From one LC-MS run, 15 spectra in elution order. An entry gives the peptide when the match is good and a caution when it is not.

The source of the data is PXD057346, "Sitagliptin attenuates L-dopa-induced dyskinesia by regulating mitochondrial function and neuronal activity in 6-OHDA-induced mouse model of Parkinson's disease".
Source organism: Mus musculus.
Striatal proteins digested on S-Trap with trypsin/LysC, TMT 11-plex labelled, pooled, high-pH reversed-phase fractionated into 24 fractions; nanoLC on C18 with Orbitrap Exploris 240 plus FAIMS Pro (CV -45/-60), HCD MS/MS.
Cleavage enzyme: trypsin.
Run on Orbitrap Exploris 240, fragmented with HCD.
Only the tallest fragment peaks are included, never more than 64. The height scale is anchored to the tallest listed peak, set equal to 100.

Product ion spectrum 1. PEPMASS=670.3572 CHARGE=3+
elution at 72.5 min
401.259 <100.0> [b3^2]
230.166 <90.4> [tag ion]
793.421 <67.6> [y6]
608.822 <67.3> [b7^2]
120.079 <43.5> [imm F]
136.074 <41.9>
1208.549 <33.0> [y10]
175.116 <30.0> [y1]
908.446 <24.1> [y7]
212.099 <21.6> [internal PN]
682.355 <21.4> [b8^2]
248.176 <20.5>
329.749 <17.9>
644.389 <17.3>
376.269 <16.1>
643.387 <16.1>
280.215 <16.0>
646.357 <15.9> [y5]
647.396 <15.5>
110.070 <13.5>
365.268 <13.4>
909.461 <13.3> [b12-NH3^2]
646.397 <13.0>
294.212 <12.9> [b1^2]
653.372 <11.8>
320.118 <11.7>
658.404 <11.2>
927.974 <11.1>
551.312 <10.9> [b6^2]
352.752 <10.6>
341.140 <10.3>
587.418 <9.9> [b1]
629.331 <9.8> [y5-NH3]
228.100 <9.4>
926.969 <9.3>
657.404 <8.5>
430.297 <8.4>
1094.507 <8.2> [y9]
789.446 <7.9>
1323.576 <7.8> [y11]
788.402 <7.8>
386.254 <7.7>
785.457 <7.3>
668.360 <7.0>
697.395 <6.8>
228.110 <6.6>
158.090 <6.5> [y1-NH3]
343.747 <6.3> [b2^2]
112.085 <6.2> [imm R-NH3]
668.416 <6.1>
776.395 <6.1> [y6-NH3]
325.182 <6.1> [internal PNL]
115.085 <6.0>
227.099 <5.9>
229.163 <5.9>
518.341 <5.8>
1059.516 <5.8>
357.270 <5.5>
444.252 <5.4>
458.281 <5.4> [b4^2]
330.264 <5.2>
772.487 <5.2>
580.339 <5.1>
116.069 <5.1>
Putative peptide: (+229.16)-K(+229.16)VN(+0.98)NADDFPNLFR
Match confidence: confident
Error: -14.2 ppm
Protein match: Acetyl-CoA carboxylase 1 (Acaca, Q5SWU9)
Location: 322-334
Protein's organism: Mus musculus

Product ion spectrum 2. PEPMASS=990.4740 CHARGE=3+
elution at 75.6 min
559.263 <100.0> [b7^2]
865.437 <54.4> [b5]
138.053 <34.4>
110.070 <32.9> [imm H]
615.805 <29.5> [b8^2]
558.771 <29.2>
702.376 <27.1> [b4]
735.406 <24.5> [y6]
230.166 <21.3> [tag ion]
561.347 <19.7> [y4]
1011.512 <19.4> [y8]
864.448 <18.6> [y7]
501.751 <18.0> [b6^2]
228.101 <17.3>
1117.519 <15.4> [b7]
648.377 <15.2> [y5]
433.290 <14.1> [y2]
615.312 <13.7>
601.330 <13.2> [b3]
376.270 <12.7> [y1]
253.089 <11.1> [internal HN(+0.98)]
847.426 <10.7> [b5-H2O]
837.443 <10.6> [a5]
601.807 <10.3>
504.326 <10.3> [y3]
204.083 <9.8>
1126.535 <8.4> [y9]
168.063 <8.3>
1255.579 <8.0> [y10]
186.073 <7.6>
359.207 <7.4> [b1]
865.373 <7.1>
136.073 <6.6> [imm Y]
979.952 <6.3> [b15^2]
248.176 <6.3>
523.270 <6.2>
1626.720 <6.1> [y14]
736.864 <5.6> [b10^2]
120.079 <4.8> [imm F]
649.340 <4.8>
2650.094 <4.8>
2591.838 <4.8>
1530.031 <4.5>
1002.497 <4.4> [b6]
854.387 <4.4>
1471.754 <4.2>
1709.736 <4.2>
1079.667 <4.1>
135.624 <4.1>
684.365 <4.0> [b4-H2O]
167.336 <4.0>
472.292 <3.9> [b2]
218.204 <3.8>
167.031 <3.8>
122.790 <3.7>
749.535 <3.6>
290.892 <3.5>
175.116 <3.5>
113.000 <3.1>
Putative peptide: (+229.16)-EIETYHN(+0.98)LLEGGQEDFESSGAGK(+229.16)
Match confidence: confident
Error: -11.5 ppm
Protein match: Keratin, type I cytoskeletal 9 (KRT9, P35527)
Location: 450-472
Protein's organism: Homo sapiens

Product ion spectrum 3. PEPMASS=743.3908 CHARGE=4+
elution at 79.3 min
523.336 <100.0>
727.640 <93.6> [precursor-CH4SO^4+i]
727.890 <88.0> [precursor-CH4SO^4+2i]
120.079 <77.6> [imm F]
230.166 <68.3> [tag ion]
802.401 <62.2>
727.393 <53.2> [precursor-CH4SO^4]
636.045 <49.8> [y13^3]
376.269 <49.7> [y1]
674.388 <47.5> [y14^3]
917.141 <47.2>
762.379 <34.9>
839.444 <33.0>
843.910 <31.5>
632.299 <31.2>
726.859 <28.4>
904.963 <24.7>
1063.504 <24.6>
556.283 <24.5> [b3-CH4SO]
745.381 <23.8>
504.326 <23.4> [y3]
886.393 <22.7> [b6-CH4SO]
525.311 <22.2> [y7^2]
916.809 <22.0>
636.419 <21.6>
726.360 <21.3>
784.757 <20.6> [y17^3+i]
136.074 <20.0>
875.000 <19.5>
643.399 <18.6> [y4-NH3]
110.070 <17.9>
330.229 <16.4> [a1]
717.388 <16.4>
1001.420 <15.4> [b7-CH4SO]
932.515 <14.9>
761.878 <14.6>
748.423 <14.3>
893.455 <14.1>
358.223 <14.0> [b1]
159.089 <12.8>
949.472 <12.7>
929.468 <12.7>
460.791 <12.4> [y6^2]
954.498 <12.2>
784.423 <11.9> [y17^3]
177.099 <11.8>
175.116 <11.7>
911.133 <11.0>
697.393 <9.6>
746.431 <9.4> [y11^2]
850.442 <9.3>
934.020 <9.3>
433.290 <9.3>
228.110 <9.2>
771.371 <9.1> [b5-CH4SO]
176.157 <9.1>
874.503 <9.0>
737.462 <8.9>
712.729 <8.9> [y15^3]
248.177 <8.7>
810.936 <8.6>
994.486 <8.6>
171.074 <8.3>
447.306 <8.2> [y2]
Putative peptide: (+229.16)-QM(+15.99)DTNN(+0.98)DGK(+229.16)LSLEEFIRGAK(+229.16)
Match confidence: tentative
Alternative assignments: (+229.16)-QM(+15.99)DTN(+0.98)NDGK(+229.16)LSLEEFIRGAK(+229.16) (tentative)
The fragments leave the site open.
Protein match: Neuron-specific calcium-binding protein hippocalcin (Hpca, P84075)
Location: 155-174
Protein's organism: Mus musculus

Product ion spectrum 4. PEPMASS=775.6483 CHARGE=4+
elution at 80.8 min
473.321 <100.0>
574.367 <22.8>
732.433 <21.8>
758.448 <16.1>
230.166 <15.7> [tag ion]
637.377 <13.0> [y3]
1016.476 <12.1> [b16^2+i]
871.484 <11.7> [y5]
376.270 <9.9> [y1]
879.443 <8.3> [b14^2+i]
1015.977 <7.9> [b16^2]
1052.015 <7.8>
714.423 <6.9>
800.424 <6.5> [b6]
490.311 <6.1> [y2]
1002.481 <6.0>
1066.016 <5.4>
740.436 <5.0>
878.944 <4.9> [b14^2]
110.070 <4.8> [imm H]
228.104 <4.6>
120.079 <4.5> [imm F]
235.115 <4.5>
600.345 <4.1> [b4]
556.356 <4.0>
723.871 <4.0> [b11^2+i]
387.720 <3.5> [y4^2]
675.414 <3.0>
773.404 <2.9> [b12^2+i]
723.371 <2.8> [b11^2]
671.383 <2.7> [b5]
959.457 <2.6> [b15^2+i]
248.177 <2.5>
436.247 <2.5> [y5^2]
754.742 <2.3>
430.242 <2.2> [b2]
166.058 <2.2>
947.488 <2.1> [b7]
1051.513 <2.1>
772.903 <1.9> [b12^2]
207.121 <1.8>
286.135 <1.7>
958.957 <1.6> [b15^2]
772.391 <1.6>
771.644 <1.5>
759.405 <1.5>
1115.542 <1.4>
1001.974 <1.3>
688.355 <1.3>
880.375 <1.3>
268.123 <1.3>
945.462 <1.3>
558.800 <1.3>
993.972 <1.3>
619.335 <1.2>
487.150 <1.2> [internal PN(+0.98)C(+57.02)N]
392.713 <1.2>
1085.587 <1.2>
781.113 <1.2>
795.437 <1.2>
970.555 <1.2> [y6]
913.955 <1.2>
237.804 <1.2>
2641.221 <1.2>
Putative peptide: (+229.16)-AEVAAEFLNDRVPN(+0.98)C(+57.02)NVVPHFNK(+229.16)
Match confidence: leaning
Alternative assignments: (+229.16)-AEVAAEFLN(+0.98)DRVPNC(+57.02)NVVPHFNK(+229.16) (doubtful)
The fragments leave the site open.
Protein match: NEDD8-activating enzyme E1 catalytic subunit (Uba3, Q8C878)
Location: 125-147
Protein's organism: Mus musculus

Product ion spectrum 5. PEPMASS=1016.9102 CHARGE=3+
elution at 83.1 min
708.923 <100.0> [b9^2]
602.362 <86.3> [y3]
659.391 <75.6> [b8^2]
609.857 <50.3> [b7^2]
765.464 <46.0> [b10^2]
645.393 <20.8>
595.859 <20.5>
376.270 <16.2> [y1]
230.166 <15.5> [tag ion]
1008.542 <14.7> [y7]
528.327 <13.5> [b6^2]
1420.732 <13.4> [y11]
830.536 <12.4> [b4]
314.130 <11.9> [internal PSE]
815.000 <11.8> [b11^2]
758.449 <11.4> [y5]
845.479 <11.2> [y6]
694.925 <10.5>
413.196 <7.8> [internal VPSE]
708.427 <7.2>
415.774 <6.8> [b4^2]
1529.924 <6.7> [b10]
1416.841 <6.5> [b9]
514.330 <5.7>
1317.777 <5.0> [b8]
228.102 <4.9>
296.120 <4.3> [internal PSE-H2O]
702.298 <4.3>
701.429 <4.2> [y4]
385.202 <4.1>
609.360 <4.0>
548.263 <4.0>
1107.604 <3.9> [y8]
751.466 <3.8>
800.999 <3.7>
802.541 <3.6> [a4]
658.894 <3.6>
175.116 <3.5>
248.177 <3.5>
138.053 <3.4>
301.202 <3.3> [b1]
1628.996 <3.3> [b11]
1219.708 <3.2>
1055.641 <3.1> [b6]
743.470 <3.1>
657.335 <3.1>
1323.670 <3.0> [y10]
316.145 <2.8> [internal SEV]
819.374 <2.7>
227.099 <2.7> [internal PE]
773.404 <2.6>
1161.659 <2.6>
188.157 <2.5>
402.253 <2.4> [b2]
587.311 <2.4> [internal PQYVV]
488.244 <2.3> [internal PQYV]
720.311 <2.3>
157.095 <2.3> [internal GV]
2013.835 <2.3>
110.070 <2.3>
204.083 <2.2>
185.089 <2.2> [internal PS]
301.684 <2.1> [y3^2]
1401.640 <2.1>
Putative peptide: (+229.16)-ATAK(+229.16)PQYVVLVPSEVYSGVPEK(+229.16)
Match confidence: confident
Error: -14.0 ppm
Cleavage: one end was not made by the enzyme

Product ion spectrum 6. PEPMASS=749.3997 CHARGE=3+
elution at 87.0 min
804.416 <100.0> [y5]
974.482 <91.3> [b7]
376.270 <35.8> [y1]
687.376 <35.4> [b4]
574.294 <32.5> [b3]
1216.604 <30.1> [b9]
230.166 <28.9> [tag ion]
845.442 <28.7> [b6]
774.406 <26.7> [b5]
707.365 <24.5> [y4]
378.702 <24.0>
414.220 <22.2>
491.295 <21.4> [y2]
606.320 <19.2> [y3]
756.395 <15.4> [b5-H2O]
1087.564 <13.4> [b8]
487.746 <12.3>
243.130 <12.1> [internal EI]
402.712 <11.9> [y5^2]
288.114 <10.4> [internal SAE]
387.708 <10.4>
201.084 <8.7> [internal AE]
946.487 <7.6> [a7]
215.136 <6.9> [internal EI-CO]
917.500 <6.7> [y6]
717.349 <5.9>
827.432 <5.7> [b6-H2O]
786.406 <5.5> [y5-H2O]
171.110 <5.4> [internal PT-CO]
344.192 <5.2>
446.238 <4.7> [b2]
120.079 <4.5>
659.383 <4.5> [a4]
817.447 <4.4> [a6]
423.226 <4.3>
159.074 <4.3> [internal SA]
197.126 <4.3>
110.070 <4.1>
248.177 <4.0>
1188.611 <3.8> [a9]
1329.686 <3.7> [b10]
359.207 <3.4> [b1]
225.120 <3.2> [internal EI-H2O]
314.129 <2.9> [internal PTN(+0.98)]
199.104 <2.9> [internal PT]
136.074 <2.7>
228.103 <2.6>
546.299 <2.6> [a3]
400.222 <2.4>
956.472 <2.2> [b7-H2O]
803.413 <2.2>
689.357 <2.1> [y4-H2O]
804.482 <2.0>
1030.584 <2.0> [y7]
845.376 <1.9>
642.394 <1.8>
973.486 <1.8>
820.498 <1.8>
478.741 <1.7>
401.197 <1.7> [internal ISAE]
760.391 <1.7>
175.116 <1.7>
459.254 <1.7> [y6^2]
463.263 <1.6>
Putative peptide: (+229.16)-ESQISAEIELLPTN(+0.98)DK(+229.16)
Match confidence: confident
Error: -14.3 ppm
Protein match: AP-2 complex subunit mu (Ap2m1, P84091)
Location: 363-378
Protein's organism: Mus musculus

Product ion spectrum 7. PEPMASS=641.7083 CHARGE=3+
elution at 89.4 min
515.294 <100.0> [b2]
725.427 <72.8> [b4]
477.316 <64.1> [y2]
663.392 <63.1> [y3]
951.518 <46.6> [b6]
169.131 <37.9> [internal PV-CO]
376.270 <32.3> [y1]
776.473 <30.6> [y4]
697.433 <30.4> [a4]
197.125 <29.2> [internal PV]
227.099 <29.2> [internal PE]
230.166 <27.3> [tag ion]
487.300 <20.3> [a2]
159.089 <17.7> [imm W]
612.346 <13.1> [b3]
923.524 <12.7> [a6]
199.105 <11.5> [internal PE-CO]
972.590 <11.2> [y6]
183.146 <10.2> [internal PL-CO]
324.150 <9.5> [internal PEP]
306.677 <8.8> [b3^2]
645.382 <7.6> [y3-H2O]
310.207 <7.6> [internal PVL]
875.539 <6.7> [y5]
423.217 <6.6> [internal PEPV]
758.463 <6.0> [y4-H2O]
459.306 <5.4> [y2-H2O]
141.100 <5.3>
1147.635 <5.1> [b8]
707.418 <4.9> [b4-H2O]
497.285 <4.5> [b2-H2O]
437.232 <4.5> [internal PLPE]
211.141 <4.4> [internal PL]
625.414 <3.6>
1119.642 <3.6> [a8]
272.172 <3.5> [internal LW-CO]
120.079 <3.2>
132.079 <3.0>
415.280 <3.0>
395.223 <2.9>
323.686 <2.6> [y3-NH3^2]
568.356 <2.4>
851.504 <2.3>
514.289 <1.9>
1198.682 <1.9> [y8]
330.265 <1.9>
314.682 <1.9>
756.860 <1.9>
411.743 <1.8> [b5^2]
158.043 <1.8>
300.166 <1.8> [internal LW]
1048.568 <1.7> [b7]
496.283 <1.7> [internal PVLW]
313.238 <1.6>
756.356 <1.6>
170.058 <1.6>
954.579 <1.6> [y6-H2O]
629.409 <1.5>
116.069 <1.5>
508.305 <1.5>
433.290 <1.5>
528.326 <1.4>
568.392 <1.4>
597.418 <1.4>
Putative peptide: (+229.16)-GK(+100.02)PLPEPVLWTK(+229.16)
Match confidence: fairly confident
Error: -13.1 ppm
Protein match: Cell adhesion molecule 2 (Cadm2, Q8BLQ9)
Location: 252-263
Protein's organism: Mus musculus

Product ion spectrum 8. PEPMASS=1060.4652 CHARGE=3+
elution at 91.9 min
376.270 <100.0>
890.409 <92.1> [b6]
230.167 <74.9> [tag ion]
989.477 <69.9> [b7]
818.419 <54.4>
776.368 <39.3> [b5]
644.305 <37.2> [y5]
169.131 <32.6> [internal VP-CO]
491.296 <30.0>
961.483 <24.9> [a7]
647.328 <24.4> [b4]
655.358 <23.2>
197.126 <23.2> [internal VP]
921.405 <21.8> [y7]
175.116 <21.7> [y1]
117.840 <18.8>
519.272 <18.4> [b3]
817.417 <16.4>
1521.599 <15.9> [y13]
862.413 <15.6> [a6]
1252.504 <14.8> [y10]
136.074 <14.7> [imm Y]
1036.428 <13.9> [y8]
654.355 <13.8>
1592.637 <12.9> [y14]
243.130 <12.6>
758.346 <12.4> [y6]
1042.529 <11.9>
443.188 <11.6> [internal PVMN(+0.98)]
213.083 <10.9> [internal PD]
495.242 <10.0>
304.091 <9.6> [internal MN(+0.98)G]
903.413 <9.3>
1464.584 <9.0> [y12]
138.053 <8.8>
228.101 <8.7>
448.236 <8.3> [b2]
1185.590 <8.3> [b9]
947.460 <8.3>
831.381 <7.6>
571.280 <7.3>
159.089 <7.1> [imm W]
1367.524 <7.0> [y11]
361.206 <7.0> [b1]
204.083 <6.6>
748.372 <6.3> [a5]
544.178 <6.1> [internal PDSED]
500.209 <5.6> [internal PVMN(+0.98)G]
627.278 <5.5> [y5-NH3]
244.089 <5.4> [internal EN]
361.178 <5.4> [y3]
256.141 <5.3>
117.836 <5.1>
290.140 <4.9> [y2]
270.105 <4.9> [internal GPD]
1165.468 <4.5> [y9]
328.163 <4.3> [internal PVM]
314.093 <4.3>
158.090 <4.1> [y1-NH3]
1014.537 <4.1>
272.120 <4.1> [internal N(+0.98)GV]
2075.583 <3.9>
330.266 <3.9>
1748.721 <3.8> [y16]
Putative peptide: (+229.16)-MSAQENVPVMN(+0.98)GVAGPDSEDYNPWADR
Match confidence: fairly confident
Error: -13.7 ppm
Protein match: BAR/IMD domain-containing adapter protein 2 (Baiap2, Q8BKX1)
Location: 291-317
Protein's organism: Mus musculus

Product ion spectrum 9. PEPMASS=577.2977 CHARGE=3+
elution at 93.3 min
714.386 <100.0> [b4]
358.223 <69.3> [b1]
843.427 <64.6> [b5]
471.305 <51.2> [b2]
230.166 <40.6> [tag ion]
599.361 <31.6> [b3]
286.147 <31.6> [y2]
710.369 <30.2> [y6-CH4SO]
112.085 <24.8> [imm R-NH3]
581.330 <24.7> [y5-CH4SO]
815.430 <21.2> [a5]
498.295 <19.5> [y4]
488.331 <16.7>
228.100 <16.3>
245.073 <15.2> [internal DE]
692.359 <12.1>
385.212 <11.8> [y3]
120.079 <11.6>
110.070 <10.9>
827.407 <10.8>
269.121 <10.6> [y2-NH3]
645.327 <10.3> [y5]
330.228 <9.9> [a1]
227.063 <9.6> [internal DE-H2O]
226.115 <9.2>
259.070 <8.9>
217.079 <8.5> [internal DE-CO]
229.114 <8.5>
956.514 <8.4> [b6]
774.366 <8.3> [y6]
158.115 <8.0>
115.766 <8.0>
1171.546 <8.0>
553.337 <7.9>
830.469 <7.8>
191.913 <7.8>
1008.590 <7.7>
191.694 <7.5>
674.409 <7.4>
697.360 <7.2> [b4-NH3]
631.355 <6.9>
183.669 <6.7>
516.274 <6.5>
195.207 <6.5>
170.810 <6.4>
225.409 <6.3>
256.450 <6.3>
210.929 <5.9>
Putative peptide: (+229.16)-QLQDELEM(+15.99)LVE(-18.01)R
Match confidence: fairly confident
Error: -11.9 ppm
Protein match: 26S proteasome non-ATPase regulatory subunit 2 (Psmd2, Q8VDM4)
Location: 51-62
Protein's organism: Mus musculus

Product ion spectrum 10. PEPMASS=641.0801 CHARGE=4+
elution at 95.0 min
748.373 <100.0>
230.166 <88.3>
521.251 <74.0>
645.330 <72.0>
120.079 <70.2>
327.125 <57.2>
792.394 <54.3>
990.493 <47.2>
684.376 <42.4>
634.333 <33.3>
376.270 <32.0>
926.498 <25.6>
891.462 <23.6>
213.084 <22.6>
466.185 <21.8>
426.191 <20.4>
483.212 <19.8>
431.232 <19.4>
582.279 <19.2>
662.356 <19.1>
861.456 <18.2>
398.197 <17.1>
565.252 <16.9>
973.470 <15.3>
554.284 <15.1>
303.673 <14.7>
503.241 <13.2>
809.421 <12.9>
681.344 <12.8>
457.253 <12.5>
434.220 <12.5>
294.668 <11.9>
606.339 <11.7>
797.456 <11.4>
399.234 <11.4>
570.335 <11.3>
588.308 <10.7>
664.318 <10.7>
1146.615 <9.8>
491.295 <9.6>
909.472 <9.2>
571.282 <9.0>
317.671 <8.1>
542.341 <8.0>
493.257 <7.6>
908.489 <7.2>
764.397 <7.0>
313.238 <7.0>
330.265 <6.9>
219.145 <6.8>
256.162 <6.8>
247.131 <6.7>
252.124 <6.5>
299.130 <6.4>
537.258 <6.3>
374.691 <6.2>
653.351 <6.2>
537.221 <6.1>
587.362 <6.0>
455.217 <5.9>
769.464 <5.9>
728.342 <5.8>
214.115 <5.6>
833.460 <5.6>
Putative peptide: unknown

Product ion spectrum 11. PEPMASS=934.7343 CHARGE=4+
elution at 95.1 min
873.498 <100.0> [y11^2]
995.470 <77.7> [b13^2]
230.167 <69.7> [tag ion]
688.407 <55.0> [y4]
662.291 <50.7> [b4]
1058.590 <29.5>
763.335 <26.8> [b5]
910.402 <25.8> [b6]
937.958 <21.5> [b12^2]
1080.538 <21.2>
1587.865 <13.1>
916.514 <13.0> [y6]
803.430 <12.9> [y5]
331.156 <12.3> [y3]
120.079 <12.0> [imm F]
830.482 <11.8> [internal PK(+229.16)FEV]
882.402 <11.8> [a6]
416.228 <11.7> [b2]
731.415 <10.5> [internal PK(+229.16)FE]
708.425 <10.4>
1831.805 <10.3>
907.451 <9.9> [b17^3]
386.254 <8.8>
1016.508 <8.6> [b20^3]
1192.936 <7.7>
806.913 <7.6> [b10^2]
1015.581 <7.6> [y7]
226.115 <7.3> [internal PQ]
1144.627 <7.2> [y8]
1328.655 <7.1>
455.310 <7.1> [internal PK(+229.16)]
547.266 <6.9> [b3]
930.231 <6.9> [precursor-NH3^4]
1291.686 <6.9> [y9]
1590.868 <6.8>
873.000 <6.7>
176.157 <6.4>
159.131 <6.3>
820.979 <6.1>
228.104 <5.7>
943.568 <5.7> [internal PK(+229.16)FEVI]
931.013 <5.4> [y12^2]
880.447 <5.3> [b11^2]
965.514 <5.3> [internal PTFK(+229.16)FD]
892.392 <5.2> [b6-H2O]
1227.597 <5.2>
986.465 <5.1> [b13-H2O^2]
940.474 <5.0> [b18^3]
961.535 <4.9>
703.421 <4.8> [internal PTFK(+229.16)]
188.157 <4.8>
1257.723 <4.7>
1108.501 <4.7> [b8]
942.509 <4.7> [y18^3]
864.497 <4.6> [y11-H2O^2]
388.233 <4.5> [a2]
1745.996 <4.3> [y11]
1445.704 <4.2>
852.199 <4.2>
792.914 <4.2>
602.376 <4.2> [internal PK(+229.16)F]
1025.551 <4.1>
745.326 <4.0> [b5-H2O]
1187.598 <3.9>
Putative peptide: (+229.16)-GEMDTFPTFK(+229.16)FDDPK(+229.16)FEVIDK(+229.16)PQS as its M+1 isotope
Match confidence: confident
Protein match: ATP synthase peripheral stalk subunit F6, mitochondrial (Atp5pf, P97450)
Location: 85-108
Protein's organism: Mus musculus

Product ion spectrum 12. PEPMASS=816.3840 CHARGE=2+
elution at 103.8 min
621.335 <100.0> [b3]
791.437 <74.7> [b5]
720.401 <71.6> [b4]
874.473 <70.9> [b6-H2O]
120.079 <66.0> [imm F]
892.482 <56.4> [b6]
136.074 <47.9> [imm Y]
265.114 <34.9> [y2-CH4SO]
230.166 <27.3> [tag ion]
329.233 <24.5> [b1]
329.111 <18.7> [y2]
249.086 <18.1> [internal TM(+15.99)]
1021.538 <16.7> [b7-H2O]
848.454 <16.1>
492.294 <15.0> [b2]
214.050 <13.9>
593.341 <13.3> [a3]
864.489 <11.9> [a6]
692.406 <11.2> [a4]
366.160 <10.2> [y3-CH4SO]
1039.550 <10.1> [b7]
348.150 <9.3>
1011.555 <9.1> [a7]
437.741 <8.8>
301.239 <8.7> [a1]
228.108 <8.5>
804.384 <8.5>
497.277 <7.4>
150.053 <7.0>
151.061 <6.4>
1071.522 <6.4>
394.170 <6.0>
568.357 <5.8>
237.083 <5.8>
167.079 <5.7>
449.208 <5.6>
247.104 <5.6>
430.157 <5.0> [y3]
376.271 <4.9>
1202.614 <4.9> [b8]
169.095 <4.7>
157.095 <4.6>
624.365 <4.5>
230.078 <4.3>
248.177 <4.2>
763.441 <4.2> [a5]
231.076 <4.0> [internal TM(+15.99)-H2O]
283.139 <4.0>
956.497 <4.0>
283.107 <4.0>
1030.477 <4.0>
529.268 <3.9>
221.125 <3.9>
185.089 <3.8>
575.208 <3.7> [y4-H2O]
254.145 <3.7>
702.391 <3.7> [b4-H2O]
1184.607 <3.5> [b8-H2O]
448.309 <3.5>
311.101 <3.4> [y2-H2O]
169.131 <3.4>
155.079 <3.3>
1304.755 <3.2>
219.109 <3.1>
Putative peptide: (+229.16)-VYEVATFYTM(+15.99)Y
Match confidence: confident
Error: -15.8 ppm
Protein match: NADH dehydrogenase [ubiquinone] flavoprotein 2, mitochondrial (Ndufv2, Q9D6J6)
Location: 111-121
Protein's organism: Mus musculus
Cleavage: one end was not made by the enzyme

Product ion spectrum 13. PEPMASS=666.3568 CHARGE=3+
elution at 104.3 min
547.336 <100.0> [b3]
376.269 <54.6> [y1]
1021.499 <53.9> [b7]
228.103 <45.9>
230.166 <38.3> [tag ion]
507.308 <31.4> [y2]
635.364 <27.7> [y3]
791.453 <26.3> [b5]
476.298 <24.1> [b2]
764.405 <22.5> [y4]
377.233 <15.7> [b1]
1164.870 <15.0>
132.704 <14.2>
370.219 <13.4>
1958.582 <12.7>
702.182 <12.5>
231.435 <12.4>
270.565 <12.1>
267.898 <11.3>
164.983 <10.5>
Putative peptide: (+229.16)-FVAPFN(+0.98)DVIEQMK(+229.16)
Match confidence: fairly confident
Error: -13.0 ppm
Protein match: BRCA1-associated protein (Brap, Q99MP8)
Location: 179-191
Protein's organism: Mus musculus

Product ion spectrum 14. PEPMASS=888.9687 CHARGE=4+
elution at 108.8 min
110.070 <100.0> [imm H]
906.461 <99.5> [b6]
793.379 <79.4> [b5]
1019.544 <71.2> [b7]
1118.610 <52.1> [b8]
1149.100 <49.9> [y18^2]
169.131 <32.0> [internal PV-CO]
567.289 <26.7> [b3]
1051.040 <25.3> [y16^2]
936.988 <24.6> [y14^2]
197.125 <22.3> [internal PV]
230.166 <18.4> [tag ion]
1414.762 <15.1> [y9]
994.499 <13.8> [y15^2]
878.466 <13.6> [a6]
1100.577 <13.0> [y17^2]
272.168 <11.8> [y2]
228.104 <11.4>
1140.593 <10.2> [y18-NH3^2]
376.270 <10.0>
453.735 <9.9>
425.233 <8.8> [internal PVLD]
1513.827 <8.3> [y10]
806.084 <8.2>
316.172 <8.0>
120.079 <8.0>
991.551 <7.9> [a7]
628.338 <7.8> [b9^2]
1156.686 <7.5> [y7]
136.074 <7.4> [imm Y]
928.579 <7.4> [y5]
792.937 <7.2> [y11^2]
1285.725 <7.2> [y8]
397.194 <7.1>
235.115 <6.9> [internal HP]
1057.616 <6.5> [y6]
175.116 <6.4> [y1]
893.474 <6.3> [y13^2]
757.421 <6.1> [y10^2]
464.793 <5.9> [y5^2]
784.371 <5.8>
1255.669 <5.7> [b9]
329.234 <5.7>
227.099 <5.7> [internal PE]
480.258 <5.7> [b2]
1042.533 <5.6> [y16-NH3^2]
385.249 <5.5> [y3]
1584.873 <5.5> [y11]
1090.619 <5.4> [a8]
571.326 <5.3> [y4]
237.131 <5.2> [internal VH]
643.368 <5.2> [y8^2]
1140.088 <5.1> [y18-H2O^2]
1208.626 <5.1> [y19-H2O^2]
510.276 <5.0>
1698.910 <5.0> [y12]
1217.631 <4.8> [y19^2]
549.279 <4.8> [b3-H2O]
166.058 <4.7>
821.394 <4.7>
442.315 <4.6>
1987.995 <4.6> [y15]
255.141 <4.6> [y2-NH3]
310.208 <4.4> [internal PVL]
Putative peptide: (+229.16)-SYSPELIVHPVLDSSNAVEEVEK(+229.16)WLPR as its M+1 isotope
Match confidence: confident
Protein match: ATP-dependent (S)-NAD(P)H-hydrate dehydratase (Naxd, Q9CZ42)
Location: 114-140
Protein's organism: Mus musculus

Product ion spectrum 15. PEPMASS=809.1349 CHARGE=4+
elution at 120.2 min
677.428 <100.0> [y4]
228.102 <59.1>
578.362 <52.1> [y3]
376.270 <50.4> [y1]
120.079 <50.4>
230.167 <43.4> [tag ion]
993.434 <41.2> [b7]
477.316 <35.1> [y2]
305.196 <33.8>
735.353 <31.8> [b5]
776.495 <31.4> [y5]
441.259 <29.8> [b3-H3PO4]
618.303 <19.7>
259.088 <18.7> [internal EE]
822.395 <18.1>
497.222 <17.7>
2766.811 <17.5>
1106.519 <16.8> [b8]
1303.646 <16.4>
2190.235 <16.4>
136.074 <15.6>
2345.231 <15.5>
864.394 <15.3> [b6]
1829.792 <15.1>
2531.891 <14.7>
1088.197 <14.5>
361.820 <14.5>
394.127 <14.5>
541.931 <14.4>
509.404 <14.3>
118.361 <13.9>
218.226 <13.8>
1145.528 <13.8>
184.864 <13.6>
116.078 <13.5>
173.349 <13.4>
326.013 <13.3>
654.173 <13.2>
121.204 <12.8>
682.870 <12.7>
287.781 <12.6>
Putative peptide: (+229.16)-AAS(+79.97)PVEELLTMEDEGNSDM(+15.99)LVVTTK(+229.16)
Match confidence: tentative
Alternative assignments: (+229.16)-AAS(+79.97)PVEELLTM(+15.99)EDEGNSDMLVVTTK(+229.16) (tentative)
The fragments leave the site open.
Protein match: Tax1-binding protein 1 homolog (Tax1bp1, Q3UKC1)
Location: 122-146
Protein's organism: Mus musculus